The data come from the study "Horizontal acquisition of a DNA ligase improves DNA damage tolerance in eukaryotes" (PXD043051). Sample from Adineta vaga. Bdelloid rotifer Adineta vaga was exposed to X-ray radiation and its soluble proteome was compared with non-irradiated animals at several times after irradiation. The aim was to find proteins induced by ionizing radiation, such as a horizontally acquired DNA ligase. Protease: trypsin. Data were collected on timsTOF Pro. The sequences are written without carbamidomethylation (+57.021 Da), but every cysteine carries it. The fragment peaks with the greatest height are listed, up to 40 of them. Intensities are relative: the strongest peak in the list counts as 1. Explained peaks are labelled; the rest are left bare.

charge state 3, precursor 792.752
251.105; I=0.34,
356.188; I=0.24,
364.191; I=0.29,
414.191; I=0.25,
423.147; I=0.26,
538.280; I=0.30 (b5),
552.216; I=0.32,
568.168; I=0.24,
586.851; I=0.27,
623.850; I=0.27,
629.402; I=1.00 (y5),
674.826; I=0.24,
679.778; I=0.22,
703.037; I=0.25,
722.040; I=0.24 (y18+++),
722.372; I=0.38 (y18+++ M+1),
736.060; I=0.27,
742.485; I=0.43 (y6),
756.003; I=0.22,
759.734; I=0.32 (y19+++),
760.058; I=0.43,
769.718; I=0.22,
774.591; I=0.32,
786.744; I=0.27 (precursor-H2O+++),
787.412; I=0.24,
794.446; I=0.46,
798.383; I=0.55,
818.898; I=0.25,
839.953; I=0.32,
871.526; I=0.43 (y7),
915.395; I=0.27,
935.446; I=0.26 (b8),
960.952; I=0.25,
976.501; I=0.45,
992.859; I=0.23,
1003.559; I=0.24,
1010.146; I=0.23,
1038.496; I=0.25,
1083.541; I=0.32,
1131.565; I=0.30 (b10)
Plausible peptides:
1) VIGMHYFSPVDKMELLEIVR [strong, 90%]
Bond coverage: 8 of 19
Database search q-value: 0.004
Order not shown by the fragments: G3-H5, Y6-S8, P9-V10, D11-M13, L16-R20